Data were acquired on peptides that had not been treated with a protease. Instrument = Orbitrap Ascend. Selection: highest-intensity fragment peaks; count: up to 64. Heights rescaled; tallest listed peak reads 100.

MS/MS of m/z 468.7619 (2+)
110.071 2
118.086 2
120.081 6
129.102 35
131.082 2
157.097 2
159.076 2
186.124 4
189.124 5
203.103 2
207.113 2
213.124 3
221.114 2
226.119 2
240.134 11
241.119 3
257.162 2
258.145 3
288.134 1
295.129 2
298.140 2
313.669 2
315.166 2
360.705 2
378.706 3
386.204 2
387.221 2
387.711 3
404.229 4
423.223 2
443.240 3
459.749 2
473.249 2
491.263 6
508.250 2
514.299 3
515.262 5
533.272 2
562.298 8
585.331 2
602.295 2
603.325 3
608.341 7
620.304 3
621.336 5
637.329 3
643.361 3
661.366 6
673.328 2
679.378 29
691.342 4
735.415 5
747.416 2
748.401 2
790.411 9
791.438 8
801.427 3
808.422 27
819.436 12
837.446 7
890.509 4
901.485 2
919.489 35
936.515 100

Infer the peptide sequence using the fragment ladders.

For the precursor at m/z 468.7619 in charge state 2+, the neutral mass is 935.509 Da.

The y-ion series, read from the C-terminus, with a start of 19.018 (water plus a proton):
y1 118.086: +99.068 = V
y2 189.124: +71.038 = A
y4 423.223: +234.099 = a gap that fits A + Y, or F + S, or H + P (order open)
y6 608.341: +185.118 = a gap that fits G + K (order open)
y7 679.378: +71.037 = A
y8 808.422: +129.044 = E
Delta (MH+ - last y): 128.09 = K

b ladder, starting at 1.007 for a proton, read from the N-terminus:
b2 258.145: +257.138 = a gap that fits E + K, or R + T (order open)
b ion 386.204: +128.059 = a gap that fits Q, or A + G (order open)
b ion 514.299: +128.095 = K
b ion 661.366: +147.067 = F
b ion 748.401: +87.035 = S
b ion 819.436: +71.035 = A
From the final b ion to the whole peptide (MH+ minus water): 99.07 = V

b 386.204 plus y 608.341 differs from the neutral mass plus two protons by 57.02 = G

The matching peptide is KEAGKFSAV; 935.508 Da is its calculated mass.

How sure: firm
Matched peaks: 118.086 [y_1+]; 120.081 [immonium F]; 189.124 [y_2+]; 240.134 [b_2-H2O+]; 241.119 [b_2-NH3+]; 257.162 [AGK internal]; 258.145 [b_2+]; 386.204 [b_4+]; 404.229 [AGKF internal]; 423.223 [y_4+]; 514.299 [b_5+]; 608.341 [y_6+]; 643.361 [b_6-H2O+]; 661.366 [b_6+]; 679.378 [y_7+]; 748.401 [b_7+]; 790.411 [y_8-H2O+]; 791.438 [a_8+]; 801.427 [b_8-H2O+]; 808.422 [y_8+]; 819.436 [b_8+]; 936.515 [precursor+]